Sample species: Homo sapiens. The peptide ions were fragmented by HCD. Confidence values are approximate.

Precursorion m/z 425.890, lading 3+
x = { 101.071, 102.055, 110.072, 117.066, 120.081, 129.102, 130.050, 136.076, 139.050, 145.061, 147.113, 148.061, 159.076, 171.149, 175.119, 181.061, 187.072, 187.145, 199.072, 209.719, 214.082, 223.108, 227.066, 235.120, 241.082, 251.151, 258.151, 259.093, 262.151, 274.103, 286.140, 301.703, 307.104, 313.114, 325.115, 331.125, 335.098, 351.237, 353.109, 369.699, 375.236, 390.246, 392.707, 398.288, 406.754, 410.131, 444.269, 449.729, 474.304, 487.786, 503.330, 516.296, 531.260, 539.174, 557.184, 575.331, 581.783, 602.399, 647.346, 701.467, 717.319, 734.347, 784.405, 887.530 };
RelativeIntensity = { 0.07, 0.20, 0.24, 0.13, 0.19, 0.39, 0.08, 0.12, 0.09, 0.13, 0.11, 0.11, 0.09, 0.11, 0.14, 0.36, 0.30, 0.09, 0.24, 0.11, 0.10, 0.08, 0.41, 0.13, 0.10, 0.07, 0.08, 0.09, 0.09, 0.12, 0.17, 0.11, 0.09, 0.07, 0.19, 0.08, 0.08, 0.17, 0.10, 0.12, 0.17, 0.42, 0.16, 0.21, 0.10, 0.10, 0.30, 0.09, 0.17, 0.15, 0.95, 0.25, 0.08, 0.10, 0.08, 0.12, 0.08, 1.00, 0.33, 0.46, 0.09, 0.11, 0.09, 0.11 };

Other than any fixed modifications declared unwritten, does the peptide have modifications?
Negative.

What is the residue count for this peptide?
12 amino acid residues.

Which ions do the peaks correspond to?
147.113 -> y1; 390.246 -> y3; 503.330 -> y4; 602.399 -> y5; 301.703 -> y5++; 701.467 -> y6; 351.237 -> y6++; 887.530 -> y8; 444.269 -> y8++; 487.786 -> y9++; 516.296 -> y10++; 129.102 -> y1-H2O; 406.754 -> y7-H2O++; 227.066 -> b2-H2O; 557.184 -> b6-H2O; 102.055 -> a1; 274.103 -> a3; 117.066 -> GS-CO internal; 145.061 -> GS internal; 159.076 -> GE-CO internal; 187.072 -> GE internal; 286.140 -> GEV internal; 331.125 -> GSGE internal

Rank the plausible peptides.
EDGSGEVVLSRK 99%

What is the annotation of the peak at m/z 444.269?
m/z 444.269: y8++, the last 8 residues (GEVVLSRK), charge 2+.

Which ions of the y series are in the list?
y1, y3, y4, y5, y6, y8, y9 and y10.

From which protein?
Complement C3 (C3, P01024), residues 294 to 305.